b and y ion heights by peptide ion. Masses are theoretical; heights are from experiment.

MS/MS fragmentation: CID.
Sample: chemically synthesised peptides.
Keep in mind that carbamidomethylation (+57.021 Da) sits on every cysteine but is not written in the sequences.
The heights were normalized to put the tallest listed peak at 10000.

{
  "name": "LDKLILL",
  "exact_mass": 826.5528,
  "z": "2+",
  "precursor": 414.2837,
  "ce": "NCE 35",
  "moz": [132.102, 229.118, 245.186, 300.228, 348.736, 357.213, 358.270, 471.354, 583.381, 599.449, 696.465, 714.476],
  "h": [10000, 571, 5430, 286, 2285, 2000, 2285, 286, 1143, 1428, 5713, 571],
  "assignment": ["y1", "b2", "y2", "y5++", "b6++", "b3", "y3", "y4", "b5", "y5", "b6", "y6"]
}

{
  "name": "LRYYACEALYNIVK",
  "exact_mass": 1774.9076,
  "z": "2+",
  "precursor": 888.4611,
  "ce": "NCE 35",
  "moz": [270.192, 359.265, 410.750, 433.256, 473.308, 478.718, 514.237, 555.287, 570.779, 596.319, 636.372, 652.311, 667.356, 672.337, 709.332, 749.456, 753.869, 765.874, 815.408, 820.493, 827.387, 831.919, 949.535, 956.429, 1027.467, 1109.566, 1140.551, 1180.603, 1303.614, 1343.666, 1417.657, 1506.730, 1530.741, 1629.809],
  "h": [400, 500, 100, 400, 1400, 200, 1100, 100, 1700, 1100, 2100, 2300, 1500, 100, 4700, 1000, 200, 9399, 700, 2100, 1100, 400, 600, 3501, 5000, 1100, 10000, 1100, 5298, 600, 5498, 1200, 5898, 4399],
  "assignment": ["b2", "y3", "y7++", "b3", "y4", "b7++", "b8++", "y9++", "b9++", "b4", "y5", "b10++", "b5", "y11++", "b11++", "y6", "y12++", "b12++", "b13++", "y7", "b6", "y13++", "y8", "b7", "b8", "y9", "b9", "y10", "b10", "y11", "b11", "y12", "b12", "b13"]
}

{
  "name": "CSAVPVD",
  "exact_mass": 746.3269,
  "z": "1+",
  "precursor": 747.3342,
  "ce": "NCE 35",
  "moz": [248.070, 319.107, 330.166, 418.175, 429.234, 500.271, 515.228, 614.297],
  "h": [500, 3899, 10000, 8599, 500, 200, 600, 3601],
  "assignment": ["b2", "b3", "y3", "b4", "y4", "y5", "b5", "b6"]
}

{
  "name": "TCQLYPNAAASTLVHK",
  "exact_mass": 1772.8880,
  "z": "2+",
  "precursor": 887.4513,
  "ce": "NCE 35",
  "moz": [383.240, 390.144, 496.324, 503.228, 554.809, 597.372, 666.292, 684.404, 755.441, 756.912, 814.398, 826.478, 836.927, 897.515, 948.424, 1011.558, 1019.461, 1090.499, 1108.611, 1271.674, 1384.758, 1490.731],
  "h": [200, 400, 500, 600, 200, 200, 1400, 300, 500, 400, 300, 500, 200, 200, 200, 100, 100, 500, 10000, 2000, 700, 300],
  "assignment": ["y3", "b3", "y4", "b4", "y11++", "y5", "b5", "y6", "y7", "y14++", "b15++", "y8", "y15++", "y9", "b8", "y10", "b9", "b10", "y11", "y12", "y13", "b14"]
}

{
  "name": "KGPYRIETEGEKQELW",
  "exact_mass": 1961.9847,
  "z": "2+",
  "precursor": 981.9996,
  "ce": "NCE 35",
  "moz": [575.282, 602.341, 630.815, 694.862, 703.377, 715.425, 759.383, 823.413, 832.420, 844.468, 879.955, 889.441, 917.952, 945.515, 1018.484, 1074.558, 1119.532, 1131.579, 1248.574, 1260.622, 1361.658, 1388.717, 1516.775, 1517.759],
  "h": [100, 300, 200, 700, 900, 300, 1500, 4399, 200, 1400, 10000, 1801, 2800, 200, 100, 2000, 500, 300, 100, 1801, 100, 1300, 100, 200],
  "assignment": ["y4", "b5", "b11++", "b12++", "y5", "b6", "y12++", "b14++", "y6", "b7", "b15++", "y7", "y15++", "b8", "y8", "b9", "y9", "b10", "y10", "b11", "y11", "b12", "b13", "y12"]
}

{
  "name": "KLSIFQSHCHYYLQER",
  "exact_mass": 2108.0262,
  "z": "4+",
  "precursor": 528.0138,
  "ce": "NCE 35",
  "moz": [175.119, 304.162, 354.687, 413.541, 432.220, 436.219, 442.302, 464.875, 467.896, 471.264, 504.749, 507.561, 522.250, 545.304, 551.279, 556.584, 559.945, 584.764, 589.371, 594.279, 602.631, 619.809, 623.290, 645.645, 653.293, 660.984, 696.809, 701.340, 708.367, 760.839, 782.872, 834.373, 839.414, 871.431, 890.915, 903.443, 934.431],
  "h": [200, 300, 200, 200, 1500, 1899, 300, 300, 1300, 100, 100, 1000, 800, 3401, 200, 700, 500, 900, 300, 700, 300, 3899, 4500, 400, 800, 10000, 1801, 1899, 2200, 600, 800, 1300, 200, 400, 400, 200, 200],
  "assignment": ["y1", "y2", "y5++", "b10+++", "y3", "y6++", "b4", "y10+++", "b11+++", "b8++", "y7++", "y11+++", "b12+++", "y4", "b9++", "y12+++", "b13+++", "y8++", "b5", "y13+++", "b14+++", "b10++", "y14+++", "b15+++", "y9++", "y15+++", "y10++", "b11++", "y5", "y11++", "b12++", "y12++", "b13++", "y6", "y13++", "b14++", "y14++"]
}

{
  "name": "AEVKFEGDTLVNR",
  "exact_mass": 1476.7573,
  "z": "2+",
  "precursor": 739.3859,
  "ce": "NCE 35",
  "moz": [289.162, 300.155, 388.230, 428.250, 501.314, 575.319, 589.812, 602.362, 639.346, 704.361, 717.389, 761.383, 774.410, 876.410, 903.453, 977.457, 1050.521, 1090.542, 1178.616, 1189.610, 1277.685, 1303.653],
  "h": [300, 400, 500, 400, 500, 1899, 4500, 3899, 10000, 1700, 1300, 200, 4399, 1801, 5298, 200, 9600, 200, 900, 400, 200, 200],
  "assignment": ["y2", "b3", "y3", "b4", "y4", "b5", "y10++", "y5", "y11++", "b6", "y6", "b7", "y7", "b8", "y8", "b9", "y9", "b10", "y10", "b11", "y11", "b12"]
}

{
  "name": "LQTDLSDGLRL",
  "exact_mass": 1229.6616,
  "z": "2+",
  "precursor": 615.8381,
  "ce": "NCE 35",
  "moz": [242.150, 288.203, 343.198, 401.287, 458.309, 495.267, 550.291, 559.296, 571.309, 573.336, 658.341, 660.367, 773.452, 830.389, 888.479, 943.473, 989.526],
  "h": [3201, 1400, 800, 200, 2100, 200, 5498, 900, 1300, 1300, 400, 3401, 2200, 100, 2200, 800, 10000],
  "assignment": ["b2", "y2", "b3", "y3", "y4", "y9++", "b10++", "y10++", "b5", "y5", "b6", "y6", "y7", "b8", "y8", "b9", "y9"]
}

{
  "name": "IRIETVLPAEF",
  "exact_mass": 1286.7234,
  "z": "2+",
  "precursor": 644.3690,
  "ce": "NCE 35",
  "moz": [295.129, 461.790, 463.219, 497.308, 512.319, 561.830, 576.303, 613.367, 712.435, 776.419, 825.519, 993.609, 1122.652],
  "h": [300, 200, 7598, 300, 200, 3501, 2000, 100, 2300, 100, 10000, 600, 400],
  "assignment": ["y2", "b8++", "y4", "b9++", "b4", "b10++", "y5", "b5", "b6", "y7", "b7", "b9", "b10"]
}

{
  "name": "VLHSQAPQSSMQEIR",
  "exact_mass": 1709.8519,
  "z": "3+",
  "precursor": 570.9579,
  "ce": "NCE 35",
  "moz": [175.119, 273.156, 288.203, 338.676, 350.219, 367.203, 382.192, 417.246, 425.708, 431.233, 474.749, 518.265, 538.264, 545.304, 565.309, 583.785, 636.346, 637.812, 647.814, 676.345, 681.328, 712.335, 749.857, 763.377, 768.877, 850.409, 861.458, 948.490, 978.467, 1035.522],
  "h": [513, 513, 1794, 769, 256, 1025, 1025, 3589, 1794, 7437, 3845, 3845, 9229, 10000, 2051, 3076, 7178, 2051, 2563, 4871, 513, 3076, 769, 4614, 3333, 5898, 1794, 513, 513, 513],
  "assignment": ["y1", "y4++", "y2", "y5++", "b3", "b7++", "y6++", "y3", "y7++", "b8++", "b9++", "b10++", "y9++", "y4", "b5", "b11++", "b6", "y11++", "b12++", "y5", "y12++", "b13++", "y13++", "y6", "b14++", "y7", "b8", "b9", "y8", "b10"]
}

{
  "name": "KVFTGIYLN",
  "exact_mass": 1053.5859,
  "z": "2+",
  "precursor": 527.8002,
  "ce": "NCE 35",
  "moz": [228.171, 246.145, 375.239, 405.231, 409.208, 461.773, 476.287, 533.308, 579.314, 646.392, 680.361, 809.456, 827.430, 922.540, 926.498],
  "h": [400, 1500, 1500, 900, 6802, 1400, 1600, 100, 1000, 10000, 2100, 3799, 800, 7900, 400],
  "assignment": ["b2", "y2", "b3", "b7++", "y3", "b8++", "b4", "b5", "y5", "b6", "y6", "b7", "y7", "b8", "y8"]
}

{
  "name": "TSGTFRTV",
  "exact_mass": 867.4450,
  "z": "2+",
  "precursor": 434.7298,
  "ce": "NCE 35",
  "moz": [189.087, 219.134, 246.108, 340.690, 347.156, 375.235, 376.190, 384.206, 494.225, 522.303, 623.351, 650.326, 680.373, 751.373, 767.405],
  "h": [3501, 400, 200, 400, 1400, 1899, 1000, 500, 200, 3601, 1200, 600, 10000, 600, 700],
  "assignment": ["b2", "y2", "b3", "y6++", "b4", "y3", "b7++", "y7++", "b5", "y4", "y5", "b6", "y6", "b7", "y7"]
}

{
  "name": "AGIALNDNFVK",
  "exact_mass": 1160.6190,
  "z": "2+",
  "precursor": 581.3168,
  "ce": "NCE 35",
  "moz": [242.150, 246.181, 313.187, 393.250, 425.227, 426.271, 460.745, 507.293, 517.287, 540.314, 545.798, 622.320, 655.341, 736.362, 769.384, 849.446, 916.452, 920.484, 1015.521],
  "h": [1801, 600, 2800, 600, 200, 3101, 700, 1100, 3000, 600, 400, 1899, 700, 10000, 200, 7900, 600, 7300, 2200],
  "assignment": ["b3", "y2", "b4", "y3", "y7++", "b5", "y8++", "y4", "y9++", "b6", "y10++", "y5", "b7", "y6", "b8", "y7", "b9", "y8", "b10"]
}

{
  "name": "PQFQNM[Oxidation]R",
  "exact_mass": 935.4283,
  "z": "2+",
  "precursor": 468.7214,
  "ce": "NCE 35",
  "moz": [175.119, 226.119, 322.154, 356.166, 373.187, 420.195, 436.197, 501.246, 564.256, 615.289, 711.324, 762.324, 839.383],
  "h": [300, 3501, 300, 100, 900, 700, 10000, 400, 1300, 100, 7300, 100, 600],
  "assignment": ["y1", "b2", "y2", "y5++", "b3", "y6++", "y3", "b4", "y4", "b5", "y5", "b6", "y6"]
}